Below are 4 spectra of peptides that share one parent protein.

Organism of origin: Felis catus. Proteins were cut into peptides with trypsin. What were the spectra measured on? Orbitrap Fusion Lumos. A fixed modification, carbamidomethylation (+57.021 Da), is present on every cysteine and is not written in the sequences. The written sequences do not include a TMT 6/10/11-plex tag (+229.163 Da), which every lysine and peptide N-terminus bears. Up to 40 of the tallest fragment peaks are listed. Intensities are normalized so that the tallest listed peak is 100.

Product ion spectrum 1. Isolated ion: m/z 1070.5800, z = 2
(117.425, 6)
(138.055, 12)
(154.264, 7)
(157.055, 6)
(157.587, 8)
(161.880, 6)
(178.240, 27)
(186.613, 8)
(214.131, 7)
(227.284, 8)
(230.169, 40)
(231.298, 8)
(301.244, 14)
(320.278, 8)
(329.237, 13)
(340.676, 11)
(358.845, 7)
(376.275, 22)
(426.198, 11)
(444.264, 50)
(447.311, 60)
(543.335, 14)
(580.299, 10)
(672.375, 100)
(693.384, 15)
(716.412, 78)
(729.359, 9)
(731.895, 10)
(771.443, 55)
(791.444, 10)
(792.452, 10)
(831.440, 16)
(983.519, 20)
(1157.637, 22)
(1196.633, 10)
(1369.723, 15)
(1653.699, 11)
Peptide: VDVEVPDVNIDGPDAK
Posterior probability: 0.99
Also possible: n/a
Matched peaks:
- cleaved tag, 230.17
- a1+, 301.24
- b1+, 329.24
- y1+, 376.28
- int(PDVN), 426.20
- b2+, 444.26
- y2+, 447.31
- b3+, 543.34
- b4+, 672.38
- y5+, 716.41
- b5+, 771.44
- y6+, 831.44
- b7+, 983.52
- y9+, 1157.64
- b9+, 1196.63
- y11+, 1369.72

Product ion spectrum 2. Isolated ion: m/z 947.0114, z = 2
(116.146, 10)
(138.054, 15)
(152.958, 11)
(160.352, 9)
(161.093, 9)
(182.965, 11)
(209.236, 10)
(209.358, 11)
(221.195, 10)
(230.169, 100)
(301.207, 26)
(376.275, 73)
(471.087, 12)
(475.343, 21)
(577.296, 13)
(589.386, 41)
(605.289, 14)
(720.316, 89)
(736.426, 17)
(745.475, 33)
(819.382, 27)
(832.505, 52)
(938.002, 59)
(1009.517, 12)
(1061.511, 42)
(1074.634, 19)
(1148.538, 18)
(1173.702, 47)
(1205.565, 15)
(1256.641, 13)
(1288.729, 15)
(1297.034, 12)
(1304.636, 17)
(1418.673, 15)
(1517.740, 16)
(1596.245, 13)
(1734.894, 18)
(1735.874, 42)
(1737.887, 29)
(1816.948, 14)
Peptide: ASGCDVELSGVNVK
Posterior probability: 0.99
Also possible: n/a
Matched peaks:
- cleaved tag, 230.17
- b1+, 301.21
- y1+, 376.28
- y2+, 475.34
- a4+, 577.30
- y3+, 589.39
- b4+, 605.29
- b5+, 720.32
- y5+, 745.48
- b6+, 819.38
- y6+, 832.51
- precursor-H2O++, 938.00
- b8+, 1061.51
- y8+, 1074.63
- b9+, 1148.54
- y9+, 1173.70
- b10+, 1205.57
- y10+, 1288.73
- b11+, 1304.64
- b12+, 1418.67
- b13+, 1517.74

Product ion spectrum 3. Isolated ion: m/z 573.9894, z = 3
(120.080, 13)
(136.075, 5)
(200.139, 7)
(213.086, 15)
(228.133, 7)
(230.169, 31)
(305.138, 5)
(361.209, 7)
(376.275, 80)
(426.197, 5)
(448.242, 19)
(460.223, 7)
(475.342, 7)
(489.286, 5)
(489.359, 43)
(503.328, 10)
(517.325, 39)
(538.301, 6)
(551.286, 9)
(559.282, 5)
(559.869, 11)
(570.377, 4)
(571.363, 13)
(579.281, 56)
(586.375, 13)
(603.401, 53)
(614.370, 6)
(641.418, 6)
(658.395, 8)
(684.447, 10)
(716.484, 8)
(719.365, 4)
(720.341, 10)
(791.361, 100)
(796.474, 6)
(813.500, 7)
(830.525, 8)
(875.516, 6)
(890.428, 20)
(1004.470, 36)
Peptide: MSMPDVNLNLK
Posterior probability: 0.99
Also possible: n/a
Matched peaks:
- int(NL-CO), 200.14
- int(PD), 213.09
- int(NL), 228.13
- cleaved tag, 230.17
- b1+, 361.21
- y1+, 376.28
- int(PDVN), 426.20
- b2+, 448.24
- y2+, 489.36
- a3+, 551.29
- b3+, 579.28
- y3-NH3+, 586.38
- y3+, 603.40
- y4+, 716.48
- b5+, 791.36
- y5-NH3+, 813.50
- y5+, 830.53
- b6+, 890.43
- b7+, 1004.47

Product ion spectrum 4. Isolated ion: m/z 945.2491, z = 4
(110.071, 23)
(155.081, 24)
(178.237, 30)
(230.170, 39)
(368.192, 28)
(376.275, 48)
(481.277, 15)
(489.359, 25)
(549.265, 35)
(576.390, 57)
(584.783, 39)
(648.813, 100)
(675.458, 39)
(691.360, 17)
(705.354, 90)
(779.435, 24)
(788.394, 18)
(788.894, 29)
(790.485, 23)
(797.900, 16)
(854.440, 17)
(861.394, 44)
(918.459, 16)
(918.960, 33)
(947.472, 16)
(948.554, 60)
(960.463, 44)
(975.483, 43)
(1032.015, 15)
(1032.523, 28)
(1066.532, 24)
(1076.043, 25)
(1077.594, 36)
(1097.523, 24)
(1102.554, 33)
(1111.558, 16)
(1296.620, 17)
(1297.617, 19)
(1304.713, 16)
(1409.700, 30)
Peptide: MEGGGAEVHAQLPSLEGGLSAPGVNLEGTDVSLK
Posterior probability: 0.99
Also possible: n/a
Matched peaks:
- immonium H, 110.07
- int(PG), 155.08
- cleaved tag, 230.17
- int(PGVN), 368.19
- y1+, 376.28
- int(PGVNL), 481.28
- y2+, 489.36
- b9++, 549.27
- y3+, 576.39
- b10++, 584.78
- b11++, 648.81
- y4+, 675.46
- b12++, 705.35
- y13++, 779.44
- b14-H2O++, 788.39
- b14-H2O++ iso1, 788.89
- y5+, 790.49
- b7+, 861.39
- b16++, 918.46
- b16++ iso1, 918.96
- y7+, 948.55
- b8+, 960.46
- b18++, 975.48
- b19++, 1032.02
- b19++ iso1, 1032.52
- b20-H2O++, 1066.53
- y8+, 1077.59
- b9+, 1097.52
- b21-NH3++, 1102.55
- b11+, 1296.62
- b11+ iso1, 1297.62
- y10+, 1304.71
- b12+, 1409.70

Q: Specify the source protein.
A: AHNAK nucleoprotein (AHNAK, A0ABI8ARF9).